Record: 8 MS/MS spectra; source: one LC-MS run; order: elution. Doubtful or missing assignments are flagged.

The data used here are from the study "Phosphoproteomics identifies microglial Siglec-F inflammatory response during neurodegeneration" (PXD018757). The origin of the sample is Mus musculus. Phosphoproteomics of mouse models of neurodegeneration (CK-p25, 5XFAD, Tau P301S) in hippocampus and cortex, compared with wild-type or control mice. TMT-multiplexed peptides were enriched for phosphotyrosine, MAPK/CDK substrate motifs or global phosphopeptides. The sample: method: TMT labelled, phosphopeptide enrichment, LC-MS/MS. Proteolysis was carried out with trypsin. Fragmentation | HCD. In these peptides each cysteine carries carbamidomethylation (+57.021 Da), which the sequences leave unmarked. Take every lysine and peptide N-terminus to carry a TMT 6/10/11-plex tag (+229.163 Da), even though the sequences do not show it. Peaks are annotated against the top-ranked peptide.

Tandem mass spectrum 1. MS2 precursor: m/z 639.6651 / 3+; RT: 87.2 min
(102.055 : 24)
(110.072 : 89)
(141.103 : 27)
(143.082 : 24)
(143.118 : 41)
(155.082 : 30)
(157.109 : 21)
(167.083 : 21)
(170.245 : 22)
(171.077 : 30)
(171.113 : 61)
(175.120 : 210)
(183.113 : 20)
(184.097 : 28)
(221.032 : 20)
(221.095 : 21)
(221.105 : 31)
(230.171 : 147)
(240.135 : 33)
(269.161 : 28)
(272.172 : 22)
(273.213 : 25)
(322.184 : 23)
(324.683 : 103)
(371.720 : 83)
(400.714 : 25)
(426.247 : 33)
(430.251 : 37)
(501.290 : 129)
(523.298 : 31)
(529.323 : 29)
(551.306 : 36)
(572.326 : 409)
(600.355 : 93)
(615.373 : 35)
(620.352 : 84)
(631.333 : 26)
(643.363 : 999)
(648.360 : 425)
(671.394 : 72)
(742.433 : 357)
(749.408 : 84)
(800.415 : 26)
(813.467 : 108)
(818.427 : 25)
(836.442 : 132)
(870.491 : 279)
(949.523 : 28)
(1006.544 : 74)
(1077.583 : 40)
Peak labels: imm(E) at 102.055, imm(H) at 110.072, int(AA) at 143.082, int(AV-CO) at 143.118, int(PG) at 155.082, y_1-H2O at 157.109, int(AV) at 171.113, y_1 at 175.120, cleaved tag at 230.171, a_1 at 273.213, y_6-H3PO4++ at 324.683, b_2 at 430.251, b_3 at 501.290, y_5-H3PO4 at 551.306, b_4 at 572.326, a_5 at 615.373, b_5 at 643.363, y_6-H3PO4 at 648.360, b_6 at 742.433, y_7-H3PO4 at 749.408, b_7 at 813.467, y_8-H3PO4 at 836.442, b_8 at 870.491, y_9-H3PO4 at 949.523, y_10-H3PO4 at 1006.544, y_11-H3PO4 at 1077.583
Possible sequences:
- AEAAAVAGLSTPGS[+79.9663]LHR [confident]
Modified residues: phosphorylation on S14

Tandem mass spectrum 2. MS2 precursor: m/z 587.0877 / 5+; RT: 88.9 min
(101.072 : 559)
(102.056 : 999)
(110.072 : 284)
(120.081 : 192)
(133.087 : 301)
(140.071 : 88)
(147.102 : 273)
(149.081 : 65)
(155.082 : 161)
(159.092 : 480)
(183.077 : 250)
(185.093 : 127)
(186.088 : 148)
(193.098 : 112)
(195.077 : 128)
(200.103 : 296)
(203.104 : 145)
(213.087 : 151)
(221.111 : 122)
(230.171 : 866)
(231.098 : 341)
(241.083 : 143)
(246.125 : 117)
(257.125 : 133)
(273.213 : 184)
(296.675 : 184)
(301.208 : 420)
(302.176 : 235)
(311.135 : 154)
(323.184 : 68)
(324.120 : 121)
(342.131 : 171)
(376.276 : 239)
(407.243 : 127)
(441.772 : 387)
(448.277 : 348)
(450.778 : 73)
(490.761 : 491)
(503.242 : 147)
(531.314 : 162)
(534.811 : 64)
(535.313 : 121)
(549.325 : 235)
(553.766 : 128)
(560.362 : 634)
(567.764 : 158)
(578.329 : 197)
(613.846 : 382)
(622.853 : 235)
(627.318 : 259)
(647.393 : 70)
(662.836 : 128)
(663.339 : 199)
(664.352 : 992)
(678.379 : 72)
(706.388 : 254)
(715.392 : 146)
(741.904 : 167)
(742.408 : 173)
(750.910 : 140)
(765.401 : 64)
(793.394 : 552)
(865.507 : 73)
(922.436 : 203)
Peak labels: imm(Q) at 101.072, imm(E) at 102.056, imm(F) at 120.081, imm(W) at 159.092, int(PS) at 185.093, int(GQ) at 186.088, int(AQ) at 200.103, int(ET-CO) at 203.104, int(ET-H2O) at 213.087, cleaved tag at 230.171, int(ET) at 231.098, int(QAG) at 257.125, a_1 at 273.213, b_1 at 301.208, y_1 at 376.276, y_6-H3PO4++ at 441.772, b_2 at 448.277, y_6++ at 490.761, b_3-H2O at 531.314, y_7-H3PO4++ at 534.811, b_3 at 549.325, y_3 at 560.362, y_8-H3PO4++ at 578.329, y_9-H3PO4++ at 613.846, y_8++ at 627.318, y_9++ at 662.836, y_9++ isotope at 663.339, b_4 at 664.352, y_11-H3PO4++ at 706.388, y_12-H3PO4++ at 741.904, y_12-H3PO4++ isotope at 742.408, a_5 at 765.401, b_5 at 793.394, b_6 at 922.436
Possible sequences:
- AFTDEETEAQAGQASWPRS[+79.9663]PSK [fairly confident]
- AFTDEETEAQAGQAS[+79.9663]WPRSPSK [doubtful]
The fragments leave the site open.
Modified residues: phosphorylation on S19

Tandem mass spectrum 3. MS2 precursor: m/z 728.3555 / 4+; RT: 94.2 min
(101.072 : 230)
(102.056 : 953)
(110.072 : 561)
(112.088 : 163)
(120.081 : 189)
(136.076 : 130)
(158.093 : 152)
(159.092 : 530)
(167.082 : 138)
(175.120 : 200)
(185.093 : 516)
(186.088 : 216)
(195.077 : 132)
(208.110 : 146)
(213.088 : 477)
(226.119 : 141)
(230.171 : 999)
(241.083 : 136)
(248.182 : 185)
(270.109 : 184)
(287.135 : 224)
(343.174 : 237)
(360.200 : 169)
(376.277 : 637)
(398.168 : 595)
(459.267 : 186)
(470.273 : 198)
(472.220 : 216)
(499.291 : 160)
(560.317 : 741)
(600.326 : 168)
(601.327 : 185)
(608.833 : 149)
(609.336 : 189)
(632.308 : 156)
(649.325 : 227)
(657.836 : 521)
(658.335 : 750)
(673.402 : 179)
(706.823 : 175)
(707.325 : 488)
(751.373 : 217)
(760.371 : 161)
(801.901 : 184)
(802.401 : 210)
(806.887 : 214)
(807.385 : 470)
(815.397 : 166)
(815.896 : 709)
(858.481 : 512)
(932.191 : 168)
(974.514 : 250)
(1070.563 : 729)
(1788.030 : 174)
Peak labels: imm(Q) at 101.072, imm(E) at 102.056, imm(R-NH3) at 112.088, y_1-NH3 at 158.093, imm(W) at 159.092, y_1 at 175.120, cleaved tag at 230.171, int(PDG) at 270.109, y_3-NH3 at 343.174, y_3 at 360.200, int(PDGQ) at 398.168, y_4 at 459.267, b_7-H3PO4++ at 499.291, y_5 at 560.317, b_9-H3PO4++ at 600.326, b_10-H3PO4++ at 657.836, b_10-H3PO4++ isotope at 658.335, y_6 at 673.402, b_10++ at 706.823, b_12-H3PO4++ at 815.397, y_8 at 858.481, y_10 at 1070.563
Possible sequences:
- T[+79.9663]LGRRDSSDDWEIPDGQITVGQR [tentative]
- TLGRRDS[+79.9663]SDDWEIPDGQITVGQR [tentative]
The fragments leave the site open.

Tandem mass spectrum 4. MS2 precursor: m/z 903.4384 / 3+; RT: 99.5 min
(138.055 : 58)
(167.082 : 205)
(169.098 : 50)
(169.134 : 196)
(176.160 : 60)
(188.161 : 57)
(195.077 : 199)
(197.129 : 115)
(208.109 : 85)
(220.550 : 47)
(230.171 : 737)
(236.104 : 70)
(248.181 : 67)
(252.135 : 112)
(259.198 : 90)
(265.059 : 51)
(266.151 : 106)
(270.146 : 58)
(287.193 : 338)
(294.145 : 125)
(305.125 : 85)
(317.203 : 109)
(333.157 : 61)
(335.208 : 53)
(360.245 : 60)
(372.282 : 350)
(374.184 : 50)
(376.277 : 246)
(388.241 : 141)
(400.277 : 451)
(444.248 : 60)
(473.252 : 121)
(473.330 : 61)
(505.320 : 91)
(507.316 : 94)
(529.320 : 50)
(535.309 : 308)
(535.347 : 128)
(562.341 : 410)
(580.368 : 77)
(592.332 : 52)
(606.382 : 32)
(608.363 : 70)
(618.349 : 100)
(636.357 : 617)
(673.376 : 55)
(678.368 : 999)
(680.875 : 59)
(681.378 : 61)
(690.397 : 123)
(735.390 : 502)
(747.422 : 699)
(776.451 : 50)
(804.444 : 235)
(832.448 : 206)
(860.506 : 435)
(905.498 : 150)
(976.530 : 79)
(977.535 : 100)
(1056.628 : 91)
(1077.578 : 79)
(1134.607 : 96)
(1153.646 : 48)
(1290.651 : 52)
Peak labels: cleaved tag at 230.171, int(TPA-H2O) at 252.135, int(TPA) at 270.146, b_1 at 317.203, a_2 at 360.245, y_1 at 376.277, b_2 at 388.241, y_2 at 505.320, a_3 at 507.316, b_3 at 535.309, y_3 at 562.341, a_4 at 608.363, b_4-H2O at 618.349, b_4 at 636.357, y_4-NH3 at 673.376, y_4 at 690.397, y_5 at 747.422, a_6 at 776.451, b_6 at 804.444, y_6 at 860.506, b_7 at 905.498, b_8 at 976.530, y_8 at 1056.628, b_9 at 1077.578, b_10 at 1134.607, b_12-H3PO4 at 1290.651
Possible sequences:
- SAFTPATATGSS[+79.9663]PS[+79.9663]PVLGQGEK [leaning]
- SAFTPATATGS[+79.9663]SPS[+79.9663]PVLGQGEK [doubtful]
The fragments leave the site open.

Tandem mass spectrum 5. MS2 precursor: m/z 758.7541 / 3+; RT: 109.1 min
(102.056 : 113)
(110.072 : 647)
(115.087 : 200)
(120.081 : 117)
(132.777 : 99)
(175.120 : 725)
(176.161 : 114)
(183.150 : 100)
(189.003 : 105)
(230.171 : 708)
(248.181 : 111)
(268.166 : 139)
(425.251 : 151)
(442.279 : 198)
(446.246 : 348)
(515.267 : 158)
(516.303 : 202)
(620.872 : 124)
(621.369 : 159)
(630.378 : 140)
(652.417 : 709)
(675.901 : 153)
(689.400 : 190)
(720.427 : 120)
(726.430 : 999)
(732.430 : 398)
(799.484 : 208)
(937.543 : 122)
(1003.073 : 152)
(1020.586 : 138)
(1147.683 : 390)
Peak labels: imm(H) at 110.072, imm(F) at 120.081, y_1 at 175.120, cleaved tag at 230.171, int(PAV) at 268.166, y_4-NH3 at 425.251, y_4 at 442.279, b_2 at 446.246, b_3-H3PO4 at 515.267, b_8-H3PO4++ at 620.872, b_8-H3PO4++ isotope at 621.369, y_6 at 652.417, b_9-H3PO4++ at 689.400, y_7 at 799.484
Possible sequences:
- TDS[+79.9663]SKAPLHFPIPAVR [leaning]
- TDSS[+79.9663]KAPLHFPIPAVR [doubtful]
The fragments leave the site open.

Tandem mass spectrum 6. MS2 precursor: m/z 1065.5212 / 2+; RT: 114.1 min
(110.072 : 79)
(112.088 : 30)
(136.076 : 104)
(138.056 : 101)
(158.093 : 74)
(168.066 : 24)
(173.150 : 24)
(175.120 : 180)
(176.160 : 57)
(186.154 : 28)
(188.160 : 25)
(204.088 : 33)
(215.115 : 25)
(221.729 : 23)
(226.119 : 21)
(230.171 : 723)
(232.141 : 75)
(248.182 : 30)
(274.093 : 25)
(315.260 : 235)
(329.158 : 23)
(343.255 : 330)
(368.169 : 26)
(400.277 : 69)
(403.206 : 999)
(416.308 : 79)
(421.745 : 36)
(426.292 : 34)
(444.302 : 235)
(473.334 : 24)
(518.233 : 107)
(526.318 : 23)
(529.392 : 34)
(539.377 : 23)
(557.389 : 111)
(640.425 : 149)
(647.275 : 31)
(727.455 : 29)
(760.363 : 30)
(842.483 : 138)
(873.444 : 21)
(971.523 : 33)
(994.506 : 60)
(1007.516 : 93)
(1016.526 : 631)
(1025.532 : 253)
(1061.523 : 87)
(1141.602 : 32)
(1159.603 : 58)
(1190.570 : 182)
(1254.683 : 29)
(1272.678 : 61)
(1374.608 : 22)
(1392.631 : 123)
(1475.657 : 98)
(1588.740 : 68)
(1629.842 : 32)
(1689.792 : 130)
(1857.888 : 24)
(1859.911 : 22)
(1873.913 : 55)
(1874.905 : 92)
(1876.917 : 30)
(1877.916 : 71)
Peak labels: imm(R-NH3) at 112.088, y_1-NH3 at 158.093, y_1 at 175.120, y_2-NH3 at 215.115, cleaved tag at 230.171, y_2 at 232.141, a_1 at 315.260, y_3-NH3 at 329.158, b_1 at 343.255, y_4 at 403.206, a_2 at 416.308, b_2-H2O at 426.292, b_2 at 444.302, y_5 at 518.233, a_3 at 529.392, b_3-H2O at 539.377, b_3 at 557.389, b_4-H3PO4 at 640.425, y_6 at 647.275, b_5-H3PO4 at 727.455, y_7 at 760.363, b_6-H3PO4 at 842.483, y_8 at 873.444, b_7-H3PO4 at 971.523, prec-H3PO4++ at 1016.526, y_10 at 1061.523, b_9-H3PO4 at 1159.603, y_11 at 1190.570, y_13-H2O at 1374.608, y_13 at 1392.631, y_14-H3PO4 at 1475.657, y_15-H3PO4 at 1588.740, b_13-H3PO4 at 1629.842, y_16-H3PO4 at 1689.792
Possible sequences:
- LTLT[+79.9663]SDESTLIEDGNGR [fairly confident]
Modified residues: phosphorylation on T4

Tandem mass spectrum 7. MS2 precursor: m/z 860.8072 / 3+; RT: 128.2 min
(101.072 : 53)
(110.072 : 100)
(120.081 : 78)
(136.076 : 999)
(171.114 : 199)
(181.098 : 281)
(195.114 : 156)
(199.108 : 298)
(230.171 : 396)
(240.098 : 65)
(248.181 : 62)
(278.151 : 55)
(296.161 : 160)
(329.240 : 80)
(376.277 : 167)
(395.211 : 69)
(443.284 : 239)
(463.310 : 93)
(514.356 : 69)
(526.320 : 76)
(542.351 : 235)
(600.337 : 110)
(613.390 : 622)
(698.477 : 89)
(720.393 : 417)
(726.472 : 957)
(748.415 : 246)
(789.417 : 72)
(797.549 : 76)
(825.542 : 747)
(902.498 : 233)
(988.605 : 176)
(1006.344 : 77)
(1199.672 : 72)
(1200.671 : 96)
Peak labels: imm(Y) at 136.076, int(VA) at 171.114, int(PT-H2O) at 181.098, int(PP) at 195.114, int(PT) at 199.108, cleaved tag at 230.171, int(PPT-H2O) at 278.151, int(PPT) at 296.161, b_1 at 329.240, y_1 at 376.277, y_5-H3PO4++ at 395.211, b_2 at 443.284, y_2 at 463.310, a_3 at 514.356, b_3 at 542.351, y_9-H3PO4++ at 600.337, b_4 at 613.390, a_5 at 698.477, y_4 at 720.393, b_5 at 726.472, y_5-H3PO4 at 789.417, a_6 at 797.549, b_6 at 825.542, y_6-H3PO4 at 902.498, b_7 at 988.605, y_9-H3PO4 at 1199.672, y_9-H3PO4 isotope at 1200.671
Possible sequences:
- VNVALVYPPTPTVIS[+79.9663]PCSK [confident]
Modified residues: phosphorylation on S15

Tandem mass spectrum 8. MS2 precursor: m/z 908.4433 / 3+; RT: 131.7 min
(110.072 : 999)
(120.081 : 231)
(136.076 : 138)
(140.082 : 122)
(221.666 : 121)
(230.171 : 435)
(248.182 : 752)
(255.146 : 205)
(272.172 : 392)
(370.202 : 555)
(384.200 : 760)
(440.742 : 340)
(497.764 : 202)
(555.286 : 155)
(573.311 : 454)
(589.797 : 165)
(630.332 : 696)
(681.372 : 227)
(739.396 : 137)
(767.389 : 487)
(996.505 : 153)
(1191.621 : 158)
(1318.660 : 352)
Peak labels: imm(H) at 110.072, imm(F) at 120.081, imm(Y) at 136.076, cleaved tag at 230.171, y_2-NH3 at 255.146, y_2 at 272.172, b_5++ at 384.200, b_6++ at 440.742, b_7++ at 497.764, b_3 at 573.311, b_4 at 630.332, y_5 at 681.372, a_5 at 739.396, b_5 at 767.389, y_10 at 1191.621
Possible sequences:
- LDDGHLNNSLGS[+79.9663]PVQADVYFPR [leaning]
- LDDGHLNNS[+79.9663]LGSPVQADVYFPR [doubtful]
The fragments leave the site open.